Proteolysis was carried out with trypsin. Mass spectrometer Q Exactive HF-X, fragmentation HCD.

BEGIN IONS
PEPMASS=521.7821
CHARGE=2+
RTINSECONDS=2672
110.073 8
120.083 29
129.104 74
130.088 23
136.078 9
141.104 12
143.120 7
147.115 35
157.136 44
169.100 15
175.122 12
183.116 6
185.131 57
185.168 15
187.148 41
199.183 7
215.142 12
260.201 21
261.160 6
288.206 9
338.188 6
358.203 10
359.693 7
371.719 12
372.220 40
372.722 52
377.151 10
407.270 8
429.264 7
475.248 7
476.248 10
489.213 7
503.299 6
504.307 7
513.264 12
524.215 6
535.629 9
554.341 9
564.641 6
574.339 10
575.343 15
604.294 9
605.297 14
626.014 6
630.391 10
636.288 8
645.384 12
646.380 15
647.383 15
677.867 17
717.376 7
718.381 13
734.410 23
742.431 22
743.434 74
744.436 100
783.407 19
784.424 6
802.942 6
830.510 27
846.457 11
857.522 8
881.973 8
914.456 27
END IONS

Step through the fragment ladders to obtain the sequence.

Precursor: m/z 521.7821; charge: 2+; neutral mass: 1041.550 Da.

y ladder (C-terminus first), start = water + proton (19.018):
y1 147.115: +128.097 = K
y2 260.201: +113.086 = L/I
y3 407.270: +147.069 = F
y4 554.341: +147.071 = F
y6 783.407: +229.066 = a gap that could be D + N
y7 914.456: +131.049 = M
From the last y ion to the intact peptide (MH+): 128.10 = K

With a proton (1.007) as the starting point, the b ladder from the N-terminus reads:
b ion 489.213: +488.206 = a gap, not read here
b ion 636.288: +147.075 = F
Last b ion to MH+ minus water: 388.26 = a gap, not read here

What the steps support is KM[229.066]FFLK; they leave the rest open. Each L may be isoleucine.

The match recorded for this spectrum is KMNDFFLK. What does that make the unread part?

229.066 = ND (calculated 229.070)
Peptide mass: 1041.532 Da (calculated).

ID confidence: very high
Annotation: 129.104 y1-H2O; 147.115 y1; 120.083 imm. F; 914.456 y7; 130.088 y1-NH3; 260.201 y2; 783.407 y6; 513.264 p-NH3(2+); 554.341 y4; 407.270 y3; 636.288 b5; 489.213 b4